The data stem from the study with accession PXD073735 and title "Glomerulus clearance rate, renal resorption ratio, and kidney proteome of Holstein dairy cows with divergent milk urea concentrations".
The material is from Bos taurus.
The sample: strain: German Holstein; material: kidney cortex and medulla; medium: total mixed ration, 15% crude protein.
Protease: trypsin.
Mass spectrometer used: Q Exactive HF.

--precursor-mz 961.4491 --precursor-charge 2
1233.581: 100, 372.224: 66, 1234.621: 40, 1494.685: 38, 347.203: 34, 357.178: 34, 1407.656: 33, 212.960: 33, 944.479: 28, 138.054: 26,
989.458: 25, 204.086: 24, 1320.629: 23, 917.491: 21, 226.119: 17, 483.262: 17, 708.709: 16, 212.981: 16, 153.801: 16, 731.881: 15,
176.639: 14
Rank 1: LDQASSSPFSC(pam)NLEPQK
Certainty: 0.90
Error: -2.6 ppm; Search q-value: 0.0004; Measured neutral mass: 1920.884 Da; Order not fixed by the main ion series: L1-Q3, P8-F9, S10-E14, P15-K17
Marked peaks: 1233.581 y10+ | 372.224 y3+ | 1494.685 y13+ | 357.178 b3+ | 1407.656 y12+ | 989.458 y8+ | 1320.629 y11+ | 226.119 internal PQ | 483.262 y4-H2O+